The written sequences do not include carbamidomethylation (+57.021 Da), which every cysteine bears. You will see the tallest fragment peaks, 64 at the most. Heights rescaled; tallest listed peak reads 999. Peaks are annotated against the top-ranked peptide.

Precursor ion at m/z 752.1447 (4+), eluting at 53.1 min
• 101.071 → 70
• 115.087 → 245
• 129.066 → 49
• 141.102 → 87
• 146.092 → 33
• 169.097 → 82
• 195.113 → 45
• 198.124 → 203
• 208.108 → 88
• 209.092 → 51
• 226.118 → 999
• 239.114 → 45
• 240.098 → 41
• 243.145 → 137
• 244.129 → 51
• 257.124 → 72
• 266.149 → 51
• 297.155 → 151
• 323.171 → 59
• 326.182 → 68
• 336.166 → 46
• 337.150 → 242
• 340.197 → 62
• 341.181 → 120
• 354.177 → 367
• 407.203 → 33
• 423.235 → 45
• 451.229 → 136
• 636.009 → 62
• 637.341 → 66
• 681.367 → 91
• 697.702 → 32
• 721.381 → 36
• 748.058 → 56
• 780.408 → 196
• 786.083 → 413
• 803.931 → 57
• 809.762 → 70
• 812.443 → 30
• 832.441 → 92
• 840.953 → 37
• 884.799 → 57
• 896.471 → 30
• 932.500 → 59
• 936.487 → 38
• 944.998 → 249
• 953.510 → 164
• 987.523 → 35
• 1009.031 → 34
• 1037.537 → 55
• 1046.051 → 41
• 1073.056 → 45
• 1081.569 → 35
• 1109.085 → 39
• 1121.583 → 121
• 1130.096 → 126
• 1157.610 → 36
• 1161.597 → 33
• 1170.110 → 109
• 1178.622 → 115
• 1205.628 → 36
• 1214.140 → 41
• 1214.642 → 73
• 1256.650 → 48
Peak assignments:
244.13,y2 +PQ
341.18,y3 +P
681.37,y6 +PSR
637.34,y12++
812.44,y15++ +PPR
840.95,y16++ +G
953.51,y18++ +PQ
636.01,y18+++
1046.05,y20++ +GQ
697.70,y20+++
1081.57,y21++ +A
721.38,y21+++
1130.10,y22++ +P
1178.62,y23++ +P
786.08,y23+++
1214.14,y24++ +A
809.76,y24+++
884.80,y26+++ +PQ
226.12,b2 +PQ
354.18,b3 +Q
451.23,b4 +P
129.07,y1-H2O
323.17,y3-H2O
1256.65,y12-NH3
803.93,y15-NH3++
832.44,y16-NH3++
896.47,y17-NH3++
945.00,y18-NH3++
1009.03,y19-NH3++
1037.54,y20-NH3++
1073.06,y21-NH3++
1121.58,y22-NH3++
1170.11,y23-NH3++
1205.63,y24-NH3++
208.11,b2-H2O
209.09,b2-NH3
336.17,b3-H2O
337.15,b3-NH3
198.12,a2
326.18,a3
423.24,a4
141.10,internal AP-CO
169.10,internal AP
195.11,internal PP
257.12,internal QQ
266.15,internal APP
297.16,internal PQA
101.07,imm Q
1214.64,y24++ iso1
Ranked matches:
1) PQQPQAPPAGQPQGPPRPPQGGRPSRPPQ (confidence 99%)
Modified residues: none
Molecular formula: C130H205N45O38
Calculated mass: 3004.5492 Da
Error: +0.2 ppm
Bond coverage: 15 of 28
Stretches of unproven order: P1-Q2, G10-Q11, P12-Q13, P15-R17, P18-R23, P24-R26, P28-Q29

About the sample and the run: Material from Homo sapiens was analysed. Fragmentation used: HCD.